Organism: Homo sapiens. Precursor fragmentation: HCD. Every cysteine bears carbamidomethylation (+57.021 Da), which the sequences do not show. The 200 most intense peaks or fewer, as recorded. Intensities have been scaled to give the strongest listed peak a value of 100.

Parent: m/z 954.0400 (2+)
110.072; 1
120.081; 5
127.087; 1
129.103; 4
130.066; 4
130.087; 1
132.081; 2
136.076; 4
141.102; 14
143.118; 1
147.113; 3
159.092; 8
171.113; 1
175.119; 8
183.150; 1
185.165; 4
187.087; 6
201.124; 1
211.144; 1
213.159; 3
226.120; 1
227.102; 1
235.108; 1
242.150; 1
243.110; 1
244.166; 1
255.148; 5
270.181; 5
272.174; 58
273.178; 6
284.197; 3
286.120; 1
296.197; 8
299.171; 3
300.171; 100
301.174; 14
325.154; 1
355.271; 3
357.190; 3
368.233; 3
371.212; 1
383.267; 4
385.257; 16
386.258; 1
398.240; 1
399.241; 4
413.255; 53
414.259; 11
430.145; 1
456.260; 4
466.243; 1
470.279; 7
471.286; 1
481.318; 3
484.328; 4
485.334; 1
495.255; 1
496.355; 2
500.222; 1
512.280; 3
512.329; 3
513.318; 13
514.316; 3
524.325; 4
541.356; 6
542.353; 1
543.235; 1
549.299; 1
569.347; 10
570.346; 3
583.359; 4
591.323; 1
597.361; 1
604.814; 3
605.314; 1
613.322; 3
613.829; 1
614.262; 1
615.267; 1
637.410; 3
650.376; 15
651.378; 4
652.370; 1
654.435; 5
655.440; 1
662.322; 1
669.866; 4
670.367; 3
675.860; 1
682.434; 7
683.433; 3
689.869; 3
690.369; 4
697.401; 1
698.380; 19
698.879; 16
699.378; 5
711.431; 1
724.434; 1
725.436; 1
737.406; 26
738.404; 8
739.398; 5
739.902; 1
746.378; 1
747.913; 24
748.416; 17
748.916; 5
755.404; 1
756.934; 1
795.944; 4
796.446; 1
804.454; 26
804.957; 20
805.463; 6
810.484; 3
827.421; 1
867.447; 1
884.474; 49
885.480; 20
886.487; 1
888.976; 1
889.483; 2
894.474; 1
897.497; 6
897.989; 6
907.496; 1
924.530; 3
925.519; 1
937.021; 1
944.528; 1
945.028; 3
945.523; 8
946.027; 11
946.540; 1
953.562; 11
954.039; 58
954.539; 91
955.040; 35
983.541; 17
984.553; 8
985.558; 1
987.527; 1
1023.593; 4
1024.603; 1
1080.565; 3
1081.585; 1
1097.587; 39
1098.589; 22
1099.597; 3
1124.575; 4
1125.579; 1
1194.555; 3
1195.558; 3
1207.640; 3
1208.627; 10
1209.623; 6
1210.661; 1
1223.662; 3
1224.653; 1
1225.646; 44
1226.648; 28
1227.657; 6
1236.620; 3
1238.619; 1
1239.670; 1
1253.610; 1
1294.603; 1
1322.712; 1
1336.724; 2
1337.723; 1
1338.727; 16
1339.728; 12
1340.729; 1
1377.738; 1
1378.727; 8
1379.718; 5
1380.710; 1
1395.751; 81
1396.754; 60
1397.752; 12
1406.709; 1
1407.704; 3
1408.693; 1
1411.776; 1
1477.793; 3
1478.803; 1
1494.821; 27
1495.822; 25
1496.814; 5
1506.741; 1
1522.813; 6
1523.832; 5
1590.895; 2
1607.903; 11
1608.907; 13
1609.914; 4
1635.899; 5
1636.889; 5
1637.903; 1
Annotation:
175.119: y1 +R
272.174: y2 +P
385.257: y3 +L
513.318: y4 +Q
650.376: y5 +H
737.406: y6 +S
884.474: y7 +F
983.541: y8 +V
1097.587: y9 +N
549.299: y9 2+
1225.646: y10 +Q
613.322: y10 2+
1338.727: y11 +L
669.866: y11 2+
1395.751: y12 +G
698.380: y12 2+
1494.821: y13 +V
747.913: y13 2+
1607.903: y14 +L
804.454: y14 2+
897.497: y15 2+ +W
300.171: b2 +LW
413.255: b3 +L
512.329: b4 +V
569.347: b5 +G
682.434: b6 +L
810.484: b7 +Q
924.530: b8 +N
1023.593: b9 +V
1522.813: b13
1635.899: b14 +L
255.148: y2-NH3
368.233: y3-NH3
867.447: y7-NH3
1080.565: y9-NH3
1207.640: y10-H2O
1208.627: y10-NH3
604.814: y10-NH3 2+
1378.727: y12-NH3
689.869: y12-NH3 2+
1477.793: y13-NH3
739.398: y13-NH3 2+
795.944: y14-NH3 2+
888.976: y15-NH3 2+
907.496: b8-NH3
1377.738: b12-NH3
484.328: a4
654.435: a6
945.028: precursor-H2O 2+
945.523: precursor-NH3 2+
954.039: precursor 2+
143.118: internal GL-CO
171.113: internal GL
183.150: internal LP-CO
185.165: internal LV-CO
211.144: internal LP
213.159: internal LV
235.108: internal FS
242.150: internal LQ
243.110: internal QN
270.181: internal LVG
299.171: internal GLQ
383.267: internal LVGL
398.240: internal VGLQ
399.241: internal WLV
456.260: internal WLVG
466.243: internal SHQL
500.222: internal FSHQ
110.072: imm. H
120.081: imm. F
159.092: imm. W
273.178: y2 iso1
301.174: b2 iso1
386.258: y3 iso1
414.259: b3 iso1
485.334: a4 iso1
514.316: y4 iso1
570.346: b5 iso1
605.314: y10-NH3 2+ iso1
613.829: y10 2+ iso1
651.378: y5 iso1
655.440: a6 iso1
670.367: y11 2+ iso1
683.433: b6 iso1
690.369: y12-NH3 2+ iso1
698.879: y12 2+ iso1
699.378: y12 2+ iso2
738.404: y6 iso1
739.902: y13-NH3 2+ iso1
748.416: y13 2+ iso1
748.916: y13 2+ iso2
796.446: y14-NH3 2+ iso1
804.957: y14 2+ iso1
805.463: y14 2+ iso2
885.480: y7 iso1
886.487: y7 iso2
889.483: y15-NH3 2+ iso1
946.027: precursor-NH3 2+ iso1
954.539: precursor 2+ iso1
955.040: precursor 2+ iso2
984.553: y8 iso1
985.558: y8 iso2
1024.603: b9 iso1
1098.589: y9 iso1
1099.597: y9 iso2
1209.623: y10-NH3 iso1
1226.648: y10 iso1
1227.657: y10 iso2
1339.728: y11 iso1
1340.729: y11 iso2
1379.718: y12-NH3 iso1
1380.710: y12-NH3 iso2
1396.754: y12 iso1
1397.752: y12 iso2
1478.803: y13-NH3 iso1
1495.822: y13 iso1
1496.814: y13 iso2
1608.907: y14 iso1
1609.914: y14 iso2
1636.889: b14 iso1
1637.903: b14 iso2
Sequences that fit:
1) LWLVGLQNVFSHQLPR | almost certain
Elemental formula: C90H139N25O21; Calculated mass: 1906.0577 Da; Matched intensity: 88%; Species: Homo sapiens